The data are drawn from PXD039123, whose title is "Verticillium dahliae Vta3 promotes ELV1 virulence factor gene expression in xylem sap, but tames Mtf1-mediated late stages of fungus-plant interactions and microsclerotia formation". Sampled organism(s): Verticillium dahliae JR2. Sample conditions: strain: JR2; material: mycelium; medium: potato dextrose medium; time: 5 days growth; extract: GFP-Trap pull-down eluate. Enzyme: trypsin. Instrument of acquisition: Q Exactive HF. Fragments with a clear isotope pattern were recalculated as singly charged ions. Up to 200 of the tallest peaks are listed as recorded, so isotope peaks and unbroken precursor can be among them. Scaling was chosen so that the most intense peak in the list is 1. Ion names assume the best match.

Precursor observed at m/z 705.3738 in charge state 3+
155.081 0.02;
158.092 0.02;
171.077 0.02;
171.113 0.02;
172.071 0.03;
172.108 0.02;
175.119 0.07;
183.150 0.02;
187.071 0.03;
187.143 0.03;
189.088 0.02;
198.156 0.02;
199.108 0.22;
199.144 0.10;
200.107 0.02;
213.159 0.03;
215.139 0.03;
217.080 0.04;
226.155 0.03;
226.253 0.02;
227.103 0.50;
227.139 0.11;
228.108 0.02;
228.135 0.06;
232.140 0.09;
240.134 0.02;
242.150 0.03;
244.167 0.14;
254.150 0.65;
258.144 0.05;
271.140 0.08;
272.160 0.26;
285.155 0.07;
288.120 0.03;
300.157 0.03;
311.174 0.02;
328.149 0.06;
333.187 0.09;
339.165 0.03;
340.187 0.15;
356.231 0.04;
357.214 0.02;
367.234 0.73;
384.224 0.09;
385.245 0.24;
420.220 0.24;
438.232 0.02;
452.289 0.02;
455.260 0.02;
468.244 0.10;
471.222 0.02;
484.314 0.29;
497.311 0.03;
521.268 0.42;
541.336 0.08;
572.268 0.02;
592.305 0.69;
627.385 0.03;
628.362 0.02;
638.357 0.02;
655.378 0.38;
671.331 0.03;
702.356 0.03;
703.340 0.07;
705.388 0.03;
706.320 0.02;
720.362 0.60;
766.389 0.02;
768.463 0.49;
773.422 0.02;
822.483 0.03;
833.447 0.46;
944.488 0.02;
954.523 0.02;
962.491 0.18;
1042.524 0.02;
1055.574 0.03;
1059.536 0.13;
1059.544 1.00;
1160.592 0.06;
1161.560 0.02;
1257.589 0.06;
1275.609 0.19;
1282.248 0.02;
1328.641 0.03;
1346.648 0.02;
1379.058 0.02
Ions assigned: 158.092 = y1-NH3, 171.077 = int. TS-H2O, 171.113 = b1, 172.071 = int. GN, 175.119 = y1, 187.071 = int. AD, 187.143 = int. TI-CO, 189.088 = int. TS, 199.108 = int. TP, 213.159 = int. IV, 215.139 = int. TI, 217.080 = int. DT, 227.103 = int. PE, 228.108 = int. PE 13C, 228.135 = int. NL, 232.140 = y2, 242.150 = int. LQ, 244.167 = a2, 254.150 = b2-H2O, 271.140 = int. VGN, 272.160 = b2, 285.155 = int. GNL, 288.120 = int. ADT, 300.157 = int. LAD, 328.149 = int. TPE, 333.187 = y3, 340.187 = int. PEL, 367.234 = b3-H2O, 384.224 = int. IVGN, 385.245 = b3, 420.220 = y4, 468.244 = int. PELQ, 484.314 = b4, 521.268 = y5, 541.336 = b5, 592.305 = y6, 627.385 = a6, 638.357 = b6-NH3, 655.378 = b6, 702.356 = y7-H2O, 703.340 = y7-NH3, 720.362 = y7, 768.463 = b7, 833.447 = y8, 944.488 = y9-H2O, 954.523 = b9, 962.491 = y9, 1042.524 = y10-NH3, 1055.574 = b10, 1059.544 = y10, 1160.592 = y11, 1275.609 = y12, 1328.641 = y13-H2O, 1346.648 = y13
Top hit: [+57.0215]-ITIVGNLADTPELQATSTGR (0.90)
PTMs: carbamidomethylation on the N-terminus; Chemical formula: C89H152N26O33; Intensity explained: 90%; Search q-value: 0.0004; From protein: Single-stranded DNA-binding protein (BJF96_g4589, A0A2J8DKV1); Organism: Verticillium dahliae